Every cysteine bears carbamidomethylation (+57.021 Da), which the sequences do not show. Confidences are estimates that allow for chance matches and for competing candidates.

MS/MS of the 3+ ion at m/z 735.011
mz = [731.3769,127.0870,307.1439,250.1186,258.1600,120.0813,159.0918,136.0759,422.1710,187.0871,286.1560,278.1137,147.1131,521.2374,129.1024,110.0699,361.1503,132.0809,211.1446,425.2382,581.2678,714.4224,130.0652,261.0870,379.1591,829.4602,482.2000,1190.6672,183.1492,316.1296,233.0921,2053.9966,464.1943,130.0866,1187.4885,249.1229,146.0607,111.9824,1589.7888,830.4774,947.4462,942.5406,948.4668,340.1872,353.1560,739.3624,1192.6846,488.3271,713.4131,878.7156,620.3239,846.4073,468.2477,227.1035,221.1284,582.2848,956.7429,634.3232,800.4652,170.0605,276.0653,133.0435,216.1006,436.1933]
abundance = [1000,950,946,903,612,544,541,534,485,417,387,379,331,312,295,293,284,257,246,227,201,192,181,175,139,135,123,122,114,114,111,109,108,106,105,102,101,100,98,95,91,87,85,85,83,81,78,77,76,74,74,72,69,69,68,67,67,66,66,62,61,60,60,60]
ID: VWEASGHVENFTDPLVDCK, probability 0.98
Molecular formula: C97H143N25O32S | Calculated monoisotopic mass: 2202.0052 Da | Share of listed intensity explained: 50% | Precursor neutral mass: 2202.011 Da | Order not shown by the fragments: V1-W2, E3-F11
Interpreted peaks: y6 (731.3769); y2 (307.1439); a2 (258.1600); Imm-F (120.0813); Imm-W (159.0918); y3 (422.1710); b2 (286.1560); y1 (147.1131); y4 (521.2374); y1-H2O (129.1024); Imm-H (110.0699); PL internal (211.1446); DPLV internal (425.2382); PL-CO internal (183.1492); WE internal (316.1296); y1-NH3 (130.0866); FT internal (249.1229); y8 (947.4462); ASGH internal (353.1560); y7 (846.4073); FT-CO internal (221.1284); y5 (634.3232); DC internal (276.0653); Imm-C(cam) (133.0435)

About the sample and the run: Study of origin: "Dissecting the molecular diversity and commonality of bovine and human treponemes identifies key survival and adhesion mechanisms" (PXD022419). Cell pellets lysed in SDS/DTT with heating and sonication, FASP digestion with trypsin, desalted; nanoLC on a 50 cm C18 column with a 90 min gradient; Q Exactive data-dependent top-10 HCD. The sample: organism: Treponema pedis; material: cell pellet. Proteolysis was carried out with trypsin. Instrument: Q Exactive.